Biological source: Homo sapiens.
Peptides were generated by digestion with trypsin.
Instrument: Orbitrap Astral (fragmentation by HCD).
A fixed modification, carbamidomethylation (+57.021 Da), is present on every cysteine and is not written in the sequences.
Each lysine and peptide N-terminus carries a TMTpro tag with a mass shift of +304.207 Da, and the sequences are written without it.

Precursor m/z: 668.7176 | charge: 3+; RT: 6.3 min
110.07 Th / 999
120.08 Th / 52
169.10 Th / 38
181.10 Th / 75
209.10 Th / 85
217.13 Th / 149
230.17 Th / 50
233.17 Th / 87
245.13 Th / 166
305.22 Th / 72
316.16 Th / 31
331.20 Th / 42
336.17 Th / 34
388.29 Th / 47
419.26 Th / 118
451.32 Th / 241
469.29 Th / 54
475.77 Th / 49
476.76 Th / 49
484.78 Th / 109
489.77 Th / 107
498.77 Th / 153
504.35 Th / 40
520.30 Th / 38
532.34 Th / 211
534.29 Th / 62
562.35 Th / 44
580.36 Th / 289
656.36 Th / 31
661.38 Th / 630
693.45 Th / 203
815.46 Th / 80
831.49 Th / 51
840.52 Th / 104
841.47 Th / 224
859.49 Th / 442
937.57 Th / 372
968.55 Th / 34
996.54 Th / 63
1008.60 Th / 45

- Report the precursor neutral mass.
  Take the m/z, subtract 1.00728, multiply what remains by 3, and you get 2003.131 Da.

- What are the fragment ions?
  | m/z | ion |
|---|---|
| 110.07 | imm H |
| 661.38 | b3 |
| 859.49 | b5 |
| 937.57 | y5 |
| 580.36 | y2 |
| 451.32 | y1 |
| 841.47 | b5-H2O |
| 532.34 | b2 |
| 693.45 | y3 |
| 245.13 | int PF |
| 498.77 | b6++ |
| 217.13 | int PF-CO |
| 419.26 | b1 |
| 489.77 | b6-H2O++ |
| 840.52 | y4 |
| 209.10 | int HA |
| 305.22 | intact tag |
| 996.54 | b6 |
| 534.29 | b7++ |
| 469.29 | y5++ |
| 120.08 | imm F |
| 831.49 | a5 |
| 1008.60 | y6 |
| 562.35 | y2-H2O |
| 504.35 | a2 |
| 169.10 | int AP |
| 968.55 | a6 |
| 336.17 | int PTH |
| 656.36 | b9++ |
| 316.16 | int APF |

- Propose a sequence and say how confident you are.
  NIEPTHAPFIEK [confident]

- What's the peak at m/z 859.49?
  Identity of m/z 859.49: b5 - the first 5 residues (NIEPT), charge 1+.

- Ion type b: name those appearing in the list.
  b1, b2, b3, b5, b6, b7 and b9.